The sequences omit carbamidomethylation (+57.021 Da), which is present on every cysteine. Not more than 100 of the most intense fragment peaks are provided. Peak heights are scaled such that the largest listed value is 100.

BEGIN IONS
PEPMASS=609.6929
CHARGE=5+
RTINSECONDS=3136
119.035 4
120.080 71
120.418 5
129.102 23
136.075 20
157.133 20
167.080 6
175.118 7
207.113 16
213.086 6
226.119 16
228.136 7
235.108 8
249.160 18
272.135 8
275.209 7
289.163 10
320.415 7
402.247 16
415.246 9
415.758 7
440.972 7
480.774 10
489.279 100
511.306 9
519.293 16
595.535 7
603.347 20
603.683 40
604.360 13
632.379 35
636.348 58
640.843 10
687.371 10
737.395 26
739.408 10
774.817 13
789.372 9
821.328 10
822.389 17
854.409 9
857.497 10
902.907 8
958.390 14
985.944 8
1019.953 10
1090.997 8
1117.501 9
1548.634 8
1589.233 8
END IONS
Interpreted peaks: y1 at 175.118, y2 at 289.163, y3 at 402.247, y4 at 489.279, y5 at 636.348, y6 at 737.395, y14(2+) at 854.409, b4 at 519.293, b5 at 632.379, b7 at 857.497, y2-17 at 272.135, y15-18(2+) at 902.907, y17-18(2+) at 1019.953, a2 at 249.160, internal-SF-28 at 207.113, internal-PD at 213.086, internal-PQ at 226.119, internal-NI at 228.136, internal-SF at 235.108, imm F at 120.080, imm Y at 136.075
Best candidate: LYKNIPQMSFDDTEREPDQTFSLNR (probable, 90%)
PTMs: none
Molecular formula: C132H202N36O45S
Monoisotopic mass: 3043.4345 Da
Error: -2.1 ppm
Bond coverage: 10 of 24
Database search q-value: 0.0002
Source protein: PITH domain-containing protein 1 (PITHD1, Q9GZP4)
Position in protein: 107-131
Neutral mass: 3043.428 Da

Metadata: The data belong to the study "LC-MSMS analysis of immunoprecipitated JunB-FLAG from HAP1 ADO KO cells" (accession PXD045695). The sample was prepared from Homo sapiens. The sample: strain: HAP1; material: cells; genotype: ADO knockout, transfected with JUNB-FLAG plasmid; health: chronic myelogenous leukemia derived cell line; treatment: non-targeting control siRNA; dose: 25 nM siRNA; medium: IMDM; extract: JUNB-FLAG immunoprecipitation (Flag-Trap), Arg-C digest. Instrument and fragmentation method: Orbitrap Eclipse, HCD.